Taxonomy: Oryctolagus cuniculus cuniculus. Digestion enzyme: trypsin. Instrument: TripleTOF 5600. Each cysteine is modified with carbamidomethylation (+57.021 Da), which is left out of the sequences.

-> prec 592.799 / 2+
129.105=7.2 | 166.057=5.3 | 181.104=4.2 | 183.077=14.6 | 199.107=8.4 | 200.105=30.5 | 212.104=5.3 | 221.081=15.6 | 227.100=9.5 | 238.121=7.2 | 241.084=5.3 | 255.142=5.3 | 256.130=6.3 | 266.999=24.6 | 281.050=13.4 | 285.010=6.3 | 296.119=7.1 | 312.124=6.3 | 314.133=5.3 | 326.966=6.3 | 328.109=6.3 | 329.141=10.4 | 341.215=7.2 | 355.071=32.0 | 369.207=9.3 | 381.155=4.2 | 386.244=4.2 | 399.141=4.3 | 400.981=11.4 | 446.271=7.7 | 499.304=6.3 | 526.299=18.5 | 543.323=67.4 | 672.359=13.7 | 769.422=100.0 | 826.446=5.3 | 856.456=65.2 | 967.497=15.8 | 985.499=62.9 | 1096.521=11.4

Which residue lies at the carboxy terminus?
Arginine (R).

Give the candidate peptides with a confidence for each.
AQESPEPTGLR (0.99)

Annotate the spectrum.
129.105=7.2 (?) | 166.057=5.3 (?) | 181.104=4.2 (?) | 183.077=14.6 (b2-NH3) | 199.107=8.4 (int PT) | 200.105=30.5 (b2) | 212.104=5.3 (?) | 221.081=15.6 (?) | 227.100=9.5 (?) | 238.121=7.2 (?) | 241.084=5.3 (?) | 255.142=5.3 (?) | 256.130=6.3 (int PTG) | 266.999=24.6 (?) | 281.050=13.4 (?) | 285.010=6.3 (?) | 296.119=7.1 (?) | 312.124=6.3 (b3-NH3) | 314.133=5.3 (int ESP) | 326.966=6.3 (?) | 328.109=6.3 (?) | 329.141=10.4 (b3) | 341.215=7.2 (?) | 355.071=32.0 (?) | 369.207=9.3 (?) | 381.155=4.2 (?) | 386.244=4.2 (?) | 399.141=4.3 (?) | 400.981=11.4 (?) | 446.271=7.7 (y4) | 499.304=6.3 (?) | 526.299=18.5 (y5-NH3) | 543.323=67.4 (y5) | 672.359=13.7 (y6) | 769.422=100.0 (y7) | 826.446=5.3 (?) | 856.456=65.2 (y8) | 967.497=15.8 (y9-H2O) | 985.499=62.9 (y9) | 1096.521=11.4 (y10-NH3)

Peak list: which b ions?
b2 and b3.

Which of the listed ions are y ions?
y4, y5, y6, y7, y8 and y9.